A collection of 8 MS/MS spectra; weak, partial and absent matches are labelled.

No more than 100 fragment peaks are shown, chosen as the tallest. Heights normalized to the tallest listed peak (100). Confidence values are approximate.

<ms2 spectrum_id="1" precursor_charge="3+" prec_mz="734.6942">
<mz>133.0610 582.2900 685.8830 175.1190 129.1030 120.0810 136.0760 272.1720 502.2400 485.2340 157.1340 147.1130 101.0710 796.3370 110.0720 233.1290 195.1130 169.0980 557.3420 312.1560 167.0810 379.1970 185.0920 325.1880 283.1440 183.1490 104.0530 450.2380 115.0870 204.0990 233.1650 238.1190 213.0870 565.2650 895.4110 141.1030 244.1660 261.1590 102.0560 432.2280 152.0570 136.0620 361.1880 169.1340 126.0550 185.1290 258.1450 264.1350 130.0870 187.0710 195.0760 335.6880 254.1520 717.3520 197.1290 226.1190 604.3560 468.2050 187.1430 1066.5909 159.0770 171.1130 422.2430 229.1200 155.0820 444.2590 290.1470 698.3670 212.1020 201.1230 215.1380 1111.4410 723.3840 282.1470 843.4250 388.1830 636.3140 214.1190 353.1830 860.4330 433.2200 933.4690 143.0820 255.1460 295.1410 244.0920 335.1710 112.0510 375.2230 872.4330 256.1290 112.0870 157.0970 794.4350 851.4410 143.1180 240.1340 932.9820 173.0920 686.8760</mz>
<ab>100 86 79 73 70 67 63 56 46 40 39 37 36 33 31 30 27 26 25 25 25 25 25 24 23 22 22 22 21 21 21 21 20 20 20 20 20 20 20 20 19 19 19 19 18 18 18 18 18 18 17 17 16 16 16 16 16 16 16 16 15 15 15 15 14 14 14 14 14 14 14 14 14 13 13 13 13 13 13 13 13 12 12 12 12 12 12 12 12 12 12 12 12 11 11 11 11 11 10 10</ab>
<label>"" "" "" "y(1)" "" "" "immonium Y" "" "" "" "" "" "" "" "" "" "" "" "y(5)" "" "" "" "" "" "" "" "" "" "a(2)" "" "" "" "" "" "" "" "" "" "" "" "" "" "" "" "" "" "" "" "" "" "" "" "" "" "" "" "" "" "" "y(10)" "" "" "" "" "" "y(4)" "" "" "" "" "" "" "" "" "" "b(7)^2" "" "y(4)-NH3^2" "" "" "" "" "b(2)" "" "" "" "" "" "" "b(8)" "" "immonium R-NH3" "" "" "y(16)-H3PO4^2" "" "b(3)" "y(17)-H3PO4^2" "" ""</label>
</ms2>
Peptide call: AAPYDTRPPS(ph)PPTVDIPATR
Estimated confidence: strong, 90%

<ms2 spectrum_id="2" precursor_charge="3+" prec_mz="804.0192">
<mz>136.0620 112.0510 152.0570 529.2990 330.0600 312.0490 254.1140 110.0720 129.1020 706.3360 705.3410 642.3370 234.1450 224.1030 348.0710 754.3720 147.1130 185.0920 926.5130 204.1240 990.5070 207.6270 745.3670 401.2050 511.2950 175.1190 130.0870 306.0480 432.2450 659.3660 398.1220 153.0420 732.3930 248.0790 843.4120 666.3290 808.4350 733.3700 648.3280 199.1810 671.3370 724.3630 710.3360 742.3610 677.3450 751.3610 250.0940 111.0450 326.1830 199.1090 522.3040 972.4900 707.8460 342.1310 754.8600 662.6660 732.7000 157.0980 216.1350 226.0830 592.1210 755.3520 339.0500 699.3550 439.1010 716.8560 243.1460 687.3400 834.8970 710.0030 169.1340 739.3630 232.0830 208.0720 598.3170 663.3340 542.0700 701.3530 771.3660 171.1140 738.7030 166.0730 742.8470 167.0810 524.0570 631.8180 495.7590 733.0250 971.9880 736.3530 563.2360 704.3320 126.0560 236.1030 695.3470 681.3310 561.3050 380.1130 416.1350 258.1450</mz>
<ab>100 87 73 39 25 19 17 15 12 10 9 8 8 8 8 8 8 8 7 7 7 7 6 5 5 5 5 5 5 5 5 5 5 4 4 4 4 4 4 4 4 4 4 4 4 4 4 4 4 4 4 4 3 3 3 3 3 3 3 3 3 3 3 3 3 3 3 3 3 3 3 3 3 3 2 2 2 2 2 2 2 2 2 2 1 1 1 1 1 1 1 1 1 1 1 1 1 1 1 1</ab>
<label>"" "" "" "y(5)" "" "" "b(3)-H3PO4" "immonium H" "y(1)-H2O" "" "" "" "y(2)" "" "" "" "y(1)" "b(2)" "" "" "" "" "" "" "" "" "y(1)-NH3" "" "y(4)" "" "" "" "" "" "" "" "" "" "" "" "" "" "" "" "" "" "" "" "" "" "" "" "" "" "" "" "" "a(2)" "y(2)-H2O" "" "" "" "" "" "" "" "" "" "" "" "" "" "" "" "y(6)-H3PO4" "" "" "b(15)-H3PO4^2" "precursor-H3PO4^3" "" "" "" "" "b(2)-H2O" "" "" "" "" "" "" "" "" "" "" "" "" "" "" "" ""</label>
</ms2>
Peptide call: SPS(ph)PVRSPVSSSGGHNTS(ph)PPTSK
Estimated confidence: weak, 40%
Runners-up: SPSPVRSPVS(ph)SSGGHNTS(ph)PPTSK (very weak, 10%); SPSPVRSPVSS(ph)SGGHNTS(ph)PPTSK (very weak, 10%); SPSPVRS(ph)PVSSSGGHNTS(ph)PPTSK (very weak, 5%); something unlisted (very weak, 35%)
The fragments leave the site open.

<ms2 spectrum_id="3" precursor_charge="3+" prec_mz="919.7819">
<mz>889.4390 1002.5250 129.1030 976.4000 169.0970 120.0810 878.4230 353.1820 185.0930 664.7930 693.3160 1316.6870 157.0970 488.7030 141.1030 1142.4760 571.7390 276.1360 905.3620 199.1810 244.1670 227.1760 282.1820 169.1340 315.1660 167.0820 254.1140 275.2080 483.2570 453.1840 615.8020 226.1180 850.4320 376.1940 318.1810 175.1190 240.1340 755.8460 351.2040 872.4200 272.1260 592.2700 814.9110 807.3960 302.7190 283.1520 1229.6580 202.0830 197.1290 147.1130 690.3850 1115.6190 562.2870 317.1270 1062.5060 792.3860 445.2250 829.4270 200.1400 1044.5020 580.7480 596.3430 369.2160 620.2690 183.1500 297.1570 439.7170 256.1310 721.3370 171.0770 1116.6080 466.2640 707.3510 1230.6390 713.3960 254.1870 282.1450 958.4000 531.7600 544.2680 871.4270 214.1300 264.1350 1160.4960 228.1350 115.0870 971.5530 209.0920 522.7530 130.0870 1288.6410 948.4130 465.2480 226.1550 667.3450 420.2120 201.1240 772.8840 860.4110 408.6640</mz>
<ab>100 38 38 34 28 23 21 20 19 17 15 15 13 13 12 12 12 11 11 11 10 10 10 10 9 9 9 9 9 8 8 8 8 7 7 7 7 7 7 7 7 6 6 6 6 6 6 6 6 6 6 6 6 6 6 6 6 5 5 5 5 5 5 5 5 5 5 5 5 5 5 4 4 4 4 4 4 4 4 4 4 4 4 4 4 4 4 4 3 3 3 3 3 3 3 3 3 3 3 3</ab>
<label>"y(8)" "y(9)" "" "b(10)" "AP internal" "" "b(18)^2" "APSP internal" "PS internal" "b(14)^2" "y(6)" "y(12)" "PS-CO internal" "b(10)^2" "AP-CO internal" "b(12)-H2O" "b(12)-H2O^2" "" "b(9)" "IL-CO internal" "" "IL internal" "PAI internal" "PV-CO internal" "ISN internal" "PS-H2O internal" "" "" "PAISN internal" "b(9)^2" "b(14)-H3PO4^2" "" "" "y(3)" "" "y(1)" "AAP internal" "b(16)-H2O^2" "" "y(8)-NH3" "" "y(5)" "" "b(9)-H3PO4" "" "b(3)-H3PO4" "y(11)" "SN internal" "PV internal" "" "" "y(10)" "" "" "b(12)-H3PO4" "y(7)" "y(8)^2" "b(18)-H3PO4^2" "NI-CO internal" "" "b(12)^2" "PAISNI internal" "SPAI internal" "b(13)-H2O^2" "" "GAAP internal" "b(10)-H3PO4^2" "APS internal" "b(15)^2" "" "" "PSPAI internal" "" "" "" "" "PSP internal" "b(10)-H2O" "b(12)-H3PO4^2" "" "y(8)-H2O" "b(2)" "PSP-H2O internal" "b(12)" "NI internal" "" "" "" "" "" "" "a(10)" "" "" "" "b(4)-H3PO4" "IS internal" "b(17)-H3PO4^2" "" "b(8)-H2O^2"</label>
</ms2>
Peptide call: RGS(ph)HATSGAAPSPAISNILPVTSESNR
Estimated confidence: moderate, 70%
Runners-up: RGSHATS(ph)GAAPSPAISNILPVTSESNR (very weak, 15%); RGSHAT(ph)SGAAPSPAISNILPVTSESNR (very weak, 15%)
The fragments leave the site open.

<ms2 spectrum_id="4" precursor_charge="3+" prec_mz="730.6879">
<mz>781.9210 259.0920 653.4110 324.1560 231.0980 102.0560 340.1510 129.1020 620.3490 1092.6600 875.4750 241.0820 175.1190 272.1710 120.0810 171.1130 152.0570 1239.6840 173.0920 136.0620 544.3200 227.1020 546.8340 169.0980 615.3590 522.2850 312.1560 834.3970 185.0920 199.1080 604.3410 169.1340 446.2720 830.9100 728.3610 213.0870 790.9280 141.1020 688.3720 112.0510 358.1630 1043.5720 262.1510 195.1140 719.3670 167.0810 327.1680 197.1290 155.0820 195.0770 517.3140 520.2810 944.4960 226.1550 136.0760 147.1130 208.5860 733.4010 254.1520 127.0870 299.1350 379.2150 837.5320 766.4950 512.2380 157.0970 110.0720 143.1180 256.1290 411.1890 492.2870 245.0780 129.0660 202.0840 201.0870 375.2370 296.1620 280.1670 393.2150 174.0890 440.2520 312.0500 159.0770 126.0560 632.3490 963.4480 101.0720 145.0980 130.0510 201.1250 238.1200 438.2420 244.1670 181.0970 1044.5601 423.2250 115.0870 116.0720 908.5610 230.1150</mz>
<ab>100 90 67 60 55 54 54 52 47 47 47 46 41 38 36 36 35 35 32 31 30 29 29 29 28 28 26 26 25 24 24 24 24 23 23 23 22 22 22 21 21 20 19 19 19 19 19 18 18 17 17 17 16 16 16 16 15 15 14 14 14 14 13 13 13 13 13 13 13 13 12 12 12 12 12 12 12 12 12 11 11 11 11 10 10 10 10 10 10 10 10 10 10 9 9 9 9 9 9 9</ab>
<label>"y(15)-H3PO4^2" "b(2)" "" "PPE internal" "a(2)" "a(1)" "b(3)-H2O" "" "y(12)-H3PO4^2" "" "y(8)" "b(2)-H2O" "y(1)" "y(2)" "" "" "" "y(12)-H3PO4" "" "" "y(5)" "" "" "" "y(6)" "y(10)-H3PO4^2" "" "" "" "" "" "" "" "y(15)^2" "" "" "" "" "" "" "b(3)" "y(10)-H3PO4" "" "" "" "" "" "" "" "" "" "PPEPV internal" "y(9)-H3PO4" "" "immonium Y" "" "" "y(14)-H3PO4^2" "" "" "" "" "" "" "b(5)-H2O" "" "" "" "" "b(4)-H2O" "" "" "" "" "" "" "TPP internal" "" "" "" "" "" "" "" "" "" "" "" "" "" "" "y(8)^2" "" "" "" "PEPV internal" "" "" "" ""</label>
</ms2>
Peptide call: EEVATPPEPVVS(ph)PYAGSKPR
Estimated confidence: very strong, 99%

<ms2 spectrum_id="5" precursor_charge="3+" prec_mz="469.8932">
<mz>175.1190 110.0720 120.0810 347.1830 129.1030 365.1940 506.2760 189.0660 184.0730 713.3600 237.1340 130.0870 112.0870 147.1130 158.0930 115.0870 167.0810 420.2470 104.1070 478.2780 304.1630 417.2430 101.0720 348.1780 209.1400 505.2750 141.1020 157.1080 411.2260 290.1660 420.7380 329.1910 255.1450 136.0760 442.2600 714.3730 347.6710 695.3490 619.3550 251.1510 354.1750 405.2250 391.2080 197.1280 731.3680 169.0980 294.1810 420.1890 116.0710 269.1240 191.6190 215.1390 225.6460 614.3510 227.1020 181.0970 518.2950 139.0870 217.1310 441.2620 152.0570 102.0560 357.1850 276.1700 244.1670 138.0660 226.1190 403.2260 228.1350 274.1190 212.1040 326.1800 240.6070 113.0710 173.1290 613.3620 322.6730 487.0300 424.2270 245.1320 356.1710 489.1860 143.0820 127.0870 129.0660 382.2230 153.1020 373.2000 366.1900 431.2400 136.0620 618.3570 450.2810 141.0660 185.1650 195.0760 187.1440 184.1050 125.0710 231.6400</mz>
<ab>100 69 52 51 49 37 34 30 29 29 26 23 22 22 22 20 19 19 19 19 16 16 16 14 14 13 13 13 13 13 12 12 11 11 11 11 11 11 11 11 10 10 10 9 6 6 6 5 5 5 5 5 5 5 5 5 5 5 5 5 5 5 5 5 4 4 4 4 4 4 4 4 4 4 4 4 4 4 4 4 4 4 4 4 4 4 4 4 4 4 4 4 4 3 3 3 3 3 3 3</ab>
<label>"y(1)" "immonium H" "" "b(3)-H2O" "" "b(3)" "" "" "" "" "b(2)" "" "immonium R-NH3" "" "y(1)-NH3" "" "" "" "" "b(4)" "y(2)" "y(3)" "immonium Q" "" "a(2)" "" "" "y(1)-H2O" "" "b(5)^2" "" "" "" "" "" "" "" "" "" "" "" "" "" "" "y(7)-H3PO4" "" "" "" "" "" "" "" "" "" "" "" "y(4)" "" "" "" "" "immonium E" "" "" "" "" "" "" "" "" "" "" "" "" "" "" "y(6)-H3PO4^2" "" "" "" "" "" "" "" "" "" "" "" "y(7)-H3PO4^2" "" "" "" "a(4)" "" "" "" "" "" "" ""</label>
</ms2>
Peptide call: HVQITSS(ph)GTLER
Estimated confidence: weak, 60%
Runners-up: HVQITS(ph)SGTLER (very weak, 35%)
The fragments leave the site open.

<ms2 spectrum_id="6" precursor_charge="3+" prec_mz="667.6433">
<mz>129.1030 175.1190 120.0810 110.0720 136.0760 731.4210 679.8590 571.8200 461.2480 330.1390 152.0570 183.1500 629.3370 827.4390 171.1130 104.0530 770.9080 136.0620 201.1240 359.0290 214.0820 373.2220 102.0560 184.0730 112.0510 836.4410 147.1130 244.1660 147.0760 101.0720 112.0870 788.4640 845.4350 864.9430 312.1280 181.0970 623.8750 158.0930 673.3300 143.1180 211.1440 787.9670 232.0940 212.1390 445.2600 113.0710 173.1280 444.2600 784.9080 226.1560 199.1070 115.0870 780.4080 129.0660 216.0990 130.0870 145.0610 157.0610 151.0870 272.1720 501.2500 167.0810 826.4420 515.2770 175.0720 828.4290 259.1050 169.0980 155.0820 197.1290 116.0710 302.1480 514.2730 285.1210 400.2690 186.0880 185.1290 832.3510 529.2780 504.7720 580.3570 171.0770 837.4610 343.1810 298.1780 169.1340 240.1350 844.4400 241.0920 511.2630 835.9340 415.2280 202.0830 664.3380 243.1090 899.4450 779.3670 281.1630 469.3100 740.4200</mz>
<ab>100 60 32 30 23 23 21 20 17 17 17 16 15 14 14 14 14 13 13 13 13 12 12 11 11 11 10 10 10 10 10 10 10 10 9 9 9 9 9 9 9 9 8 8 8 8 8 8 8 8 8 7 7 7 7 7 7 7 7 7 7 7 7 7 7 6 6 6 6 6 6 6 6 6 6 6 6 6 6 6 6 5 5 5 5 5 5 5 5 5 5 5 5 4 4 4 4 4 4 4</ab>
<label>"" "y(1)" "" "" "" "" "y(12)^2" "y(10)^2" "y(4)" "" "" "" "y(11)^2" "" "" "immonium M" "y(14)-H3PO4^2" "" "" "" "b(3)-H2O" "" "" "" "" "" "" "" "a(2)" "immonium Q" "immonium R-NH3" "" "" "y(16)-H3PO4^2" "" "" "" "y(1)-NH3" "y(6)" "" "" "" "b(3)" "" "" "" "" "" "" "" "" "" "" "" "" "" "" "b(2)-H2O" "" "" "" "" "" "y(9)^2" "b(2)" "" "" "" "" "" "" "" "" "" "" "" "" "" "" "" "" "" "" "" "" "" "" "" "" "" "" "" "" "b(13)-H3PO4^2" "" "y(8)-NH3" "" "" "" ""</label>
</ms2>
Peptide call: SSGMS(ph)LTDIISRPDGTQR
Estimated confidence: strong, 95%

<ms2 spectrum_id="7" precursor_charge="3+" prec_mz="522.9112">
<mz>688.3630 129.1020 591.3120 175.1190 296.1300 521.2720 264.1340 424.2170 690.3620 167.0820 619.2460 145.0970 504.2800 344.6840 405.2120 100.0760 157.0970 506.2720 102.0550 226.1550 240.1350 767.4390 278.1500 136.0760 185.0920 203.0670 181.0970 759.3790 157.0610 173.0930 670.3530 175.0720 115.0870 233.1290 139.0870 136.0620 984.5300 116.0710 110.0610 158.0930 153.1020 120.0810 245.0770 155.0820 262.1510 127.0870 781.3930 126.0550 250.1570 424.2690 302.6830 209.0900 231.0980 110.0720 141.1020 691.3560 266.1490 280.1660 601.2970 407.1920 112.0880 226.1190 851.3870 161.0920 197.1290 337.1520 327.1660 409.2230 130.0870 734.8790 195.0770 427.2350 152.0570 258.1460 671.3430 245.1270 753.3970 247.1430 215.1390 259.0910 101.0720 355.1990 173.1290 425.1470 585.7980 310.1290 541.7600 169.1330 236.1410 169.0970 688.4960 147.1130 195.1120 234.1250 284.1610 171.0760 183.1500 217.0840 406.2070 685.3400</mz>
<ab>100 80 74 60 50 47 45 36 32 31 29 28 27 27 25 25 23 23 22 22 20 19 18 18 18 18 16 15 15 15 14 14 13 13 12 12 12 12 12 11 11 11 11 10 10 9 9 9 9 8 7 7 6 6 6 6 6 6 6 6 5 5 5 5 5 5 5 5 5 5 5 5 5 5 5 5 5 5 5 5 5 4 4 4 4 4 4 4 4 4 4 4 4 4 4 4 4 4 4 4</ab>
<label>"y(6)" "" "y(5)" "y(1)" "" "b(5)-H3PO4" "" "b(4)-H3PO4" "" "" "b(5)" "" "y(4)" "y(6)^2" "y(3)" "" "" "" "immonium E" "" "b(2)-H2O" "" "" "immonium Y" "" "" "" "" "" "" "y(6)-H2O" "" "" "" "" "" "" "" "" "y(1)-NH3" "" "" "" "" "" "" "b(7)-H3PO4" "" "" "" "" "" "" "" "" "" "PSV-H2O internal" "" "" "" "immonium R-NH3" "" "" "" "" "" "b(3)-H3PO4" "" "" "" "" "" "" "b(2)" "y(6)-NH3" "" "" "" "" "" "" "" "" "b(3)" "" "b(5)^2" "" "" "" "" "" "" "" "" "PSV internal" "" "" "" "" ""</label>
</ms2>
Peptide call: KES(ph)PPPYPSVTER
Estimated confidence: very strong, 99%

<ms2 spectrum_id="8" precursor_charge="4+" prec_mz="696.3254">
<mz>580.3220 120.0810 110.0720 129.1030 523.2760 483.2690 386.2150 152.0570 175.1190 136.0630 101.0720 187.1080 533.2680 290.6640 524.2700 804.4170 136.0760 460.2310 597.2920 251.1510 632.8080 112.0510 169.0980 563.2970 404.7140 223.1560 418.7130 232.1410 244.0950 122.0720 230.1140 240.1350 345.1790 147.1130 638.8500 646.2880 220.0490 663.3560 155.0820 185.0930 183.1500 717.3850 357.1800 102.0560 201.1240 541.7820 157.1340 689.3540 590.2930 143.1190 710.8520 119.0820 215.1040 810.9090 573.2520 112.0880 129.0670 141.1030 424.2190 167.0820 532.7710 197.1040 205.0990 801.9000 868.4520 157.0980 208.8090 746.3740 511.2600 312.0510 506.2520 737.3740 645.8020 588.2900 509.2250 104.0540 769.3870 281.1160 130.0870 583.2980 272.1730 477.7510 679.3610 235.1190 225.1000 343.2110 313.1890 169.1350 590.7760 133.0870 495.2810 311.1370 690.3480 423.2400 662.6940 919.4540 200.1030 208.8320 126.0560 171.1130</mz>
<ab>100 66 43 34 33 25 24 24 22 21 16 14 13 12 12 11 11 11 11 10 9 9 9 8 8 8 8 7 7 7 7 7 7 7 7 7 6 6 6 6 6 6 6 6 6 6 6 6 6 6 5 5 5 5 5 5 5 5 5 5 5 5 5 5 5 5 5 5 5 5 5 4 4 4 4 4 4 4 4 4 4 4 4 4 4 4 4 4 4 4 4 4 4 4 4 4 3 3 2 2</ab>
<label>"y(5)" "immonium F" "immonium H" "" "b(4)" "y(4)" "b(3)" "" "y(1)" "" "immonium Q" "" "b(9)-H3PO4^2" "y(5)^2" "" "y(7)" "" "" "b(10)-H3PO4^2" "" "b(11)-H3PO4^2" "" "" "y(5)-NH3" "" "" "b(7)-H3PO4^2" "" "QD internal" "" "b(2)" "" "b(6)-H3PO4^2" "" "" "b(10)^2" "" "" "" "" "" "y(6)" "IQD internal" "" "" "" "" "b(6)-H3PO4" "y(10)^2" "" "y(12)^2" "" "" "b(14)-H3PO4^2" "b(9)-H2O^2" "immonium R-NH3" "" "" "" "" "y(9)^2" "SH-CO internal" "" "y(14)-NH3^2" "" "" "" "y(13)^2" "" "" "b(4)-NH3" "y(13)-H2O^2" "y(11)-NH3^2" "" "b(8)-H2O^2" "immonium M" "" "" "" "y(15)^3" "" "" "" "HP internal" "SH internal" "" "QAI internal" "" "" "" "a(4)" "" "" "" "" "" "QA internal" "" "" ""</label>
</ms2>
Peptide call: TQRHPS(ph)FTQQAIQDLM(ox)SHPPPNR
Estimated confidence: strong, 95%
Runners-up: TQRHPSFT(ph)QQAIQDLM(ox)SHPPPNR (very weak, 5%)
The fragments leave the site open.

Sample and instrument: The sample was taken from Neurospora crassa. Protease for the digest: trypsin. What were the spectra measured on? Q Exactive.